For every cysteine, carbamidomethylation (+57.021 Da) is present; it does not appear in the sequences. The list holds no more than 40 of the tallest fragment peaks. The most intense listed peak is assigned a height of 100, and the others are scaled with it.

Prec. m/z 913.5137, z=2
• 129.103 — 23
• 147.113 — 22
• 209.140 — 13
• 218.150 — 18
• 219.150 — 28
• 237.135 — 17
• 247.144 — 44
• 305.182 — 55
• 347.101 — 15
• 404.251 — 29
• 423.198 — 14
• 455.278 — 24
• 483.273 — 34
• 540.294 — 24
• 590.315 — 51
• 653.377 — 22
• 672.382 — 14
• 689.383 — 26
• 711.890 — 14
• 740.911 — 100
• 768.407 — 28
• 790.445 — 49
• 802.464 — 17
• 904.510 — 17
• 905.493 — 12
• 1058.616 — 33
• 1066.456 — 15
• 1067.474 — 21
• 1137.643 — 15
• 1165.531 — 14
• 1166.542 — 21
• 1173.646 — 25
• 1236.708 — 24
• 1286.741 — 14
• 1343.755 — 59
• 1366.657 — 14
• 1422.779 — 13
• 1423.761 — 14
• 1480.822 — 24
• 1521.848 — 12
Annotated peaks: y1 = 147.113, y2 = 218.150, y3 = 305.182, y4 = 404.251, y6 = 590.315, y7 = 689.383, y8 = 802.464, y10 = 1058.616, y11 = 1173.646, y12 = 1286.741, y13 = 1343.755, y13++ = 672.382, y14 = 1480.822, y14++ = 740.911, y15++ = 790.445, b2 = 247.144, b4 = 483.273, b5 = 540.294, b6 = 653.377, b7 = 768.407, b10 = 1137.643, b11 = 1236.708, b13 = 1422.779, b13++ = 711.890, b14 = 1521.848, y1-H2O = 129.103, a2 = 219.150, a4 = 455.278, precursor-H2O++ = 904.510, int(VH-CO) = 209.140, int(VH) = 237.135, int(HGID) = 423.198
Sequences that fit:
* FVVHGIDKQLVGEVSAK (confidence 99%)
Calculated monoisotopic mass: 1825.0098 Da
Error: +1.7 ppm
Intensity explained: 88%
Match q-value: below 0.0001

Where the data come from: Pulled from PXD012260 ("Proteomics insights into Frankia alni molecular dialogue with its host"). The material is from Frankia alni ACN14a. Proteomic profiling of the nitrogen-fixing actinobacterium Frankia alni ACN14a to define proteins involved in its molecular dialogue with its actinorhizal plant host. Sample conditions: strain: ACN14a. Proteolysis: trypsin. MS/MS acquired on Q Exactive.